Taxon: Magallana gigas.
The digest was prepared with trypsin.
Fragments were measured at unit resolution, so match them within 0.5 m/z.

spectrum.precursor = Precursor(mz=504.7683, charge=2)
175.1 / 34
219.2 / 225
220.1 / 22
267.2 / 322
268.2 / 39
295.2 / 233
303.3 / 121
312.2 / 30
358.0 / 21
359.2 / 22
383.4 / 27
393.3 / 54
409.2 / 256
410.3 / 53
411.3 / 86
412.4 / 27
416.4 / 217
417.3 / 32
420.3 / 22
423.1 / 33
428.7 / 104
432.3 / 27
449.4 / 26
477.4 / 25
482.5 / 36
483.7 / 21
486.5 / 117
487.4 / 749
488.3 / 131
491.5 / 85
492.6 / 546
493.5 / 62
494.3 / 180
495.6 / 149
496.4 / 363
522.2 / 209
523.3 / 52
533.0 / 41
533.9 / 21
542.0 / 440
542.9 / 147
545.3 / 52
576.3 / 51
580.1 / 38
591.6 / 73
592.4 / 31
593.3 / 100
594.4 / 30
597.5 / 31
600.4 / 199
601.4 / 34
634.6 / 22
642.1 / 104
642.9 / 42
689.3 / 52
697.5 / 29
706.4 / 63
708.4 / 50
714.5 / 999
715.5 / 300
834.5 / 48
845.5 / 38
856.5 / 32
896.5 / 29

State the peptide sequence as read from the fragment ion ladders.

Charge 2+ and m/z 504.7683 put the neutral mass of the precursor at 1007.522 Da.

y ions, from the C-terminus, starting at water plus a proton (19.018):
y1 175.1: +156.1 = R
y2 303.3: +128.2 = K/Q
y3 416.4: +113.1 = L/I
y4 487.4: +71.0 = A
y5 600.4: +113.0 = L/I
y6 714.5: +114.1 = N
y7 845.5: +131.0 = M
Spacing between the final y ion and MH+: 163.0 = Y

Reading from the N-terminal end, the b series starts at a proton (1.007):
b2 295.2: +294.2 = tentatively F + F, or F + M(+15.99), or M + Y, or M(+15.99) + M(+15.99), order unknown
b3 409.2: +114.0 = N
b4 522.2: +113.0 = L/I
b5 593.3: +71.1 = A
b6 706.4: +113.1 = L/I
b7 834.5: +128.1 = K/Q
Beyond the last b ion, up to the whole peptide (MH+, less water): 156.0 = R

YMNIALQR is the matched peptide, and its calculated mass is 1007.522 Da. The mass differences alone cannot distinguish L from I or K from Q.

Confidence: firm
Fragment matches: {"y1": 175.1, "a2": 267.2, "b2": 295.2, "y2": 303.3, "b3": 409.2, "b3+i": 410.3, "y3": 416.4, "y3+i": 417.3, "y4": 487.4, "y4+i": 488.3, "a4": 494.3, "precursor-18^2": 495.6, "b4": 522.2, "b4+i": 523.3, "b5-17": 576.3, "b5": 593.3, "b5+i": 594.4, "y5": 600.4, "y5+i": 601.4, "b6-17": 689.3, "y6-17": 697.5, "b6": 706.4, "y6": 714.5, "y6+i": 715.5, "b7": 834.5, "y7": 845.5}